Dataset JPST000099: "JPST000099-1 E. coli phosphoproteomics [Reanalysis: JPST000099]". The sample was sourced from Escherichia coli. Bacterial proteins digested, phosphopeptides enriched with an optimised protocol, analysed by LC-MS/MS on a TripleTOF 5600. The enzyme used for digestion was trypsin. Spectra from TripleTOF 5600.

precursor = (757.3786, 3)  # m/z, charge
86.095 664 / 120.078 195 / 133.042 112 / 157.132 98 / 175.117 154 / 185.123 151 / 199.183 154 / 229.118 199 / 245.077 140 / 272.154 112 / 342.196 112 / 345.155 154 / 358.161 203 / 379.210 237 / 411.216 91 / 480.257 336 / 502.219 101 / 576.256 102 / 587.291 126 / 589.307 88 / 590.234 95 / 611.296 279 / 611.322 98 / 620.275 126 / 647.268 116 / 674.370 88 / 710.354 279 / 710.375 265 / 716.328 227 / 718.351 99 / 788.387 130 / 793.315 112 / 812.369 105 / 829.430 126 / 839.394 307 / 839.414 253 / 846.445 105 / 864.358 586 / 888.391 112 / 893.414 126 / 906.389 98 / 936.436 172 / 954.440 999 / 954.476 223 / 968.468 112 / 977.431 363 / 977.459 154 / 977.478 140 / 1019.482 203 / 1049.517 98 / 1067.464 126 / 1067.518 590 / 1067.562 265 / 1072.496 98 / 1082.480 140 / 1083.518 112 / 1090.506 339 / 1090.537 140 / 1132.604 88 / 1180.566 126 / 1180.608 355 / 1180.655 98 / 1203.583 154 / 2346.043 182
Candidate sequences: {"ALC[+57.0215]DEFGALLIIDEVMTGFR": "confident, 99%"}
Mods: carbamidomethylation on C3
Calculated monoisotopic mass: 2269.1123 Da
Precursor error: +0.7 ppm
Intensity explained: 56%
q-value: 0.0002
Source protein: Glutamate-1-semialdehyde 2,1-aminomutase (hemL, Q8X4V5)
Location: 225-244
Species: Escherichia coli
Measured neutral mass: 2269.114 Da
Annotation: imm. L/I 86.10, imm. F 120.08, imm. C(cam) 133.04, a2 157.13, y1 175.12, internal ID 229.12, internal DE 245.08, b3 345.16, internal IDE 358.16, y3 379.21, y4 480.26, y5 611.30, y6 710.38, b7 793.32, y7 839.41, b8 864.36, y8-H2O 936.44, y8 954.44, y17-H2O^2+ 954.48, b9 977.43, y9-H2O 1049.52, y9 1067.52, b10-H2O 1072.50, b10 1090.54, y10 1180.61